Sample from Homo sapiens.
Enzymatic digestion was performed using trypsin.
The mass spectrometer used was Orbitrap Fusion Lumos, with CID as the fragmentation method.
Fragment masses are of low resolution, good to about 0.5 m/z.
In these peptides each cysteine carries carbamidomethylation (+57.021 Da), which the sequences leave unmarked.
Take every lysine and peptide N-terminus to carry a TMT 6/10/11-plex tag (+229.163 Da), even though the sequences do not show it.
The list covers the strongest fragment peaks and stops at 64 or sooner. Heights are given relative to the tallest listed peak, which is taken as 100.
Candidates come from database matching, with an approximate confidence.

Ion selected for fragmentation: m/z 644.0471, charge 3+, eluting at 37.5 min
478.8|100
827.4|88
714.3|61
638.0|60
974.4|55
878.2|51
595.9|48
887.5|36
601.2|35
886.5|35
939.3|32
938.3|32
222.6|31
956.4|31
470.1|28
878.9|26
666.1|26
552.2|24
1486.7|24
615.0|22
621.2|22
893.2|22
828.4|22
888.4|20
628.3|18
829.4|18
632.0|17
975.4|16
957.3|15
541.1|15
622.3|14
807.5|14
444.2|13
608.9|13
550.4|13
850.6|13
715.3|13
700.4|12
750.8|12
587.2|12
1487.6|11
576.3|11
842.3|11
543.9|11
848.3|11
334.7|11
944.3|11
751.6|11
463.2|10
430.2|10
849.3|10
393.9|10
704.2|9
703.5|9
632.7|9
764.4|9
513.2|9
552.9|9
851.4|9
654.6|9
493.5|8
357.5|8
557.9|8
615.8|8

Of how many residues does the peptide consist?
Number of residues: 16.

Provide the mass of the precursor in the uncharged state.
(m/z − 1.00728) × 3 = 1929.119 Da.

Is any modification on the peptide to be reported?
Modifications to report: none.

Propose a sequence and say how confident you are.
SINGILFPGGSVDLRR
ID confidence: 0.90

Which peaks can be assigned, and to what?
222.6 = y3²⁺, 430.2 = y8²⁺ or b2, 444.2 = y3, 478.8 = y9²⁺, 552.2 = y10²⁺, 601.2 = b4, 608.9 = y11²⁺, 638.0 = prec-H2O³⁺, 714.3 = b5, 715.3 = b5 M+1, 750.8 = y14²⁺, 807.5 = y15²⁺, 827.4 = b6, 828.4 = b6 M+1, 842.3 = y8-NH3, 878.2 = b15²⁺, 956.4 = y9, 957.3 = y9 M+1, 974.4 = b7, 975.4 = b7 M+1, 1486.7 = b13, 1487.6 = b13 M+1

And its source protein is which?
Gamma-glutamyl hydrolase (GGH, Q92820), residues 89 to 104.

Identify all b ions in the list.
b4, b5, b6, b7, b13 and b15.

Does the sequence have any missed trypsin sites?
Number missed: 1, directly after R15.

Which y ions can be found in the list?
y3, y9, y10, y11, y14 and y15.